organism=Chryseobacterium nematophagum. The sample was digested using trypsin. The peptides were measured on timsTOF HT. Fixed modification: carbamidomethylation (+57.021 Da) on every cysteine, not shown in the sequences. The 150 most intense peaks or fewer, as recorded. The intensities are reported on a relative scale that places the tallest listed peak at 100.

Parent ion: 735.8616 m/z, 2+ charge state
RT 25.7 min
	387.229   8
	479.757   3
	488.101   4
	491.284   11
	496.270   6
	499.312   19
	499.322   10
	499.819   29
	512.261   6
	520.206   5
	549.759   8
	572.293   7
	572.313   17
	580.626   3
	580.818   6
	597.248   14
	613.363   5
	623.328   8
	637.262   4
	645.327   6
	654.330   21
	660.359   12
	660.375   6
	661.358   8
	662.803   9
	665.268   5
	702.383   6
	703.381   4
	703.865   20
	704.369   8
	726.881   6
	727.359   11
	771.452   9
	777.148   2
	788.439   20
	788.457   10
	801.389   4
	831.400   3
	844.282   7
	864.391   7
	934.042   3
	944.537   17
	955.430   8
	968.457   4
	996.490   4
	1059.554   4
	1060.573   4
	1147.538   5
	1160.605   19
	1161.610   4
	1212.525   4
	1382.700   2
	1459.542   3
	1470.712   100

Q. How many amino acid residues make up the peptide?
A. Its length is 13 residues.

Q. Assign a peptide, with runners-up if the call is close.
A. YM(+15.99)TDGVKAAEELK
Assignment confidence: almost certain
Other contenders: none close

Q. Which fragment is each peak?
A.
520.206  b5-64
572.293  y5-17
580.818  y11^2+
645.327  y12-18^2+
654.330  y12^2+
660.359  y6
661.358  y6 isotope
662.803  b12^2+
665.268  b6-18
703.865  p-64^2+
704.369  p-64^2+ isotope
727.359  p-17^2+
788.457  y7
864.391  b8-18
944.537  y9
1059.554  y10
1160.605  y11
1161.610  y11 isotope
1470.712  p